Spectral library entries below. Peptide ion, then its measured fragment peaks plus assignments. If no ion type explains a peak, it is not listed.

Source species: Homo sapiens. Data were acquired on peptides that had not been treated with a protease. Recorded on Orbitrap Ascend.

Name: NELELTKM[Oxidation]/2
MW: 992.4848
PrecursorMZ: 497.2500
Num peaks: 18
166.0535 464 y1
216.0982 594 a2
226.0823 470 b2-H2O
227.0672 77 b2-NH3
230.1498 246 y2-CH4SO
244.0930 528 b2
294.1484 311 y2
340.1504 72 b3-NH3
357.1745 233 b3
395.1957 379 y3
457.2651 63 int. LELT
486.2185 57 b4
508.2809 326 y4
573.3253 110 y5-CH4SO
619.3165 121 y5-H2O
637.3226 614 y5
686.4114 146 y6-CH4SO
750.4070 999 y6
Estimated confidence: very high, 99%

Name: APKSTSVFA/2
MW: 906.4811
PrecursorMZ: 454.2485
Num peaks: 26
120.0809 952 imm(F)
141.1024 30 a2
159.1130 14 int. SV-CO
169.0974 13 b2
187.1081 22 int. SV
226.1548 52 int. PK
237.1236 406 y2
279.1819 12 b3-H2O
297.1922 28 b3
318.1805 10 y3-H2O
336.1910 13 y3
375.1877 18 int. STSV
418.7286 15 y8 2+
467.2613 17 b5-H2O
485.2748 47 b5
554.2943 87 b6-H2O
572.3028 146 b6
600.3368 119 int. PKSTSV
643.3807 50 a7
653.3617 189 b7-H2O
671.3730 999 b7
739.3970 20 y7
790.4499 62 a8
800.4286 19 b8-H2O
818.4443 76 b8
836.4506 27 y8
Estimated confidence: very high, 99%

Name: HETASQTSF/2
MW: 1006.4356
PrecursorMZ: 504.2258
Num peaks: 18
110.0711 170 imm(H)
120.0808 389 imm(F)
166.0865 415 y1
239.1130 51 a2
253.1183 349 y2
267.1093 166 b2
368.1562 73 b3
378.1703 45 b7 2+
439.1941 164 b4
495.2186 56 precursor-H2O 2+
508.2166 121 b5-H2O
526.2270 158 b5
636.2738 219 b6-H2O
654.2862 313 b6
737.3217 999 b7-H2O
755.3345 319 b7
824.3543 465 b8-H2O
842.3644 103 b8
Estimated confidence: very high, 99%

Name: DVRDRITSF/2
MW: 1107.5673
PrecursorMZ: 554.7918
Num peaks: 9
120.0808 10 imm(F)
187.1080 11 a2
253.1185 11 y2
623.3526 16 y5
738.3826 15 y6
839.4366 11 b7-NH3
943.4961 11 b8
993.5476 320 y8
1108.5745 999 precursor
Estimated confidence: very high, 99%

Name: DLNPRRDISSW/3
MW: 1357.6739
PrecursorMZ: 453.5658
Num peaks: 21
159.0920 391 imm(W)
187.0865 49 y1-H2O
201.1236 516 a2
205.0973 145 y1
229.1192 41 b2
292.1299 75 y2
556.7869 68 y9-H2O 2+
557.2769 81 y9-NH3 2+
752.4203 111 b6
850.4213 28 b7-NH3
867.4436 426 b7
980.5256 80 b8
1016.5288 236 y8
1039.5635 274 a9
1049.5483 167 b9-H2O
1067.5603 383 b9
1126.5968 999 a10
1130.5714 805 y9
1136.5802 495 b10-H2O
1154.5917 650 b10
1243.6545 106 y10
Estimated confidence: very high, 99%